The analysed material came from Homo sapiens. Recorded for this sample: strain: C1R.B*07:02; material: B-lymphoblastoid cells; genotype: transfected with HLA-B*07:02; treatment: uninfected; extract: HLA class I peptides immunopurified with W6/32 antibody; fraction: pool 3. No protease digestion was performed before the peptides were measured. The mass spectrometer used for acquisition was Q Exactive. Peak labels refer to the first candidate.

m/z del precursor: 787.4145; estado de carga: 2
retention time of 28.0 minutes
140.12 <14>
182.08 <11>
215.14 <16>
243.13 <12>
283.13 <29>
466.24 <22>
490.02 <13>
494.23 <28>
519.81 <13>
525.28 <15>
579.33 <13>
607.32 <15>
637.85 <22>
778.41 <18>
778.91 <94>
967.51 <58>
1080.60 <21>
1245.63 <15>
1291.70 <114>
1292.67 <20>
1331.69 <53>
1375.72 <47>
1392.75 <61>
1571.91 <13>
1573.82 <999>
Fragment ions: 182.08 is y1 | 283.13 is y2 | 967.51 is y8 | 1080.60 is y9 | 1331.69 is y11 | 243.13 is b2 | 494.23 is b4 | 607.32 is b5 | 1291.70 is b11 | 1392.75 is b12 | 637.85 is b11-NH3²⁺ | 1375.72 is b12-NH3 | 215.14 is a2 | 466.24 is a4 | 778.41 is parent-H2O²⁺ | 778.91 is parent-NH3²⁺ | 1573.82 is parent
Interpretation: LENHIKKLEGETY
Confidence: very likely
Alternatives: n/a
Elemental formula: C70H112N18O23; Calculated monoisotopic mass: 1572.8148 Da; Error: -0.2 ppm; Explained intensity: 93%; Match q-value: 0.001; From protein: Intermembrane lipid transfer protein VPS13C (VPS13C, Q709C8); Residues: 3620-3632; Taxon: Homo sapiens